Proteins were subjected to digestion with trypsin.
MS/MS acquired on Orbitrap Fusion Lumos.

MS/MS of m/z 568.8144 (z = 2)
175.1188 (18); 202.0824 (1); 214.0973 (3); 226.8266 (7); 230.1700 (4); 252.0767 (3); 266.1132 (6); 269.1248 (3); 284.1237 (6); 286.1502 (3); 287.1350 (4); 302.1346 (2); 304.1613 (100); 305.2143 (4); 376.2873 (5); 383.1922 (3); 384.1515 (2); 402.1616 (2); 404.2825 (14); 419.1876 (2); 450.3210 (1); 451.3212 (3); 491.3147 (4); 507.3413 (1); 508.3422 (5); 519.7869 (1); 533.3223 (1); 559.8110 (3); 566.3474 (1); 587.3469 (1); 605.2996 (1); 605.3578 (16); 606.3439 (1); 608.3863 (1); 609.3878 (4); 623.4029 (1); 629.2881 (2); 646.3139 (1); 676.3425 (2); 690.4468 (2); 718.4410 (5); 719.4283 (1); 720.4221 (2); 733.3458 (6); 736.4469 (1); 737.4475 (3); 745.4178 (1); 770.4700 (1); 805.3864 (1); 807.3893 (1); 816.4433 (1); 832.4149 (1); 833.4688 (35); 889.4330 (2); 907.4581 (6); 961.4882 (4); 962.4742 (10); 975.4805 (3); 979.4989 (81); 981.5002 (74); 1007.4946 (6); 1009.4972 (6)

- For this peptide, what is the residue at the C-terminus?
  Arginine, symbol R.

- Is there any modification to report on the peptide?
  Yes, the following: a TMTpro tag on the N-terminus.

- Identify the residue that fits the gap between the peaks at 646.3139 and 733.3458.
  The residue matching the gap of 87.0319 is serine (S), residue mass 87.0320.

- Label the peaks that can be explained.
  304.1613 = y2, 833.4688 = b5, 175.1188 = y1, 605.3578 = b3, 404.2825 = b1, 733.3458 = y6, 718.4410 = b4, 376.2873 = a1, 287.1350 = y2-NH3, 491.3147 = b2, 305.2143 = tag ion, 286.1502 = y2-H2O, 559.8110 = precursor-H2O^2+, 690.4468 = a4, 402.1616 = y3-NH3, 419.1876 = y3, 629.2881 = y5-NH3, 816.4433 = b5-NH3, 202.0824 = internal-SN, 646.3139 = y5, 587.3469 = b3-H2O

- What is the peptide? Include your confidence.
  (tmtpro)-VSNIDER [99%]

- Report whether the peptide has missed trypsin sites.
  Zero.

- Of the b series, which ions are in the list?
  b1, b2, b3, b4 and b5.

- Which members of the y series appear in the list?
  y1, y2, y3, y5 and y6.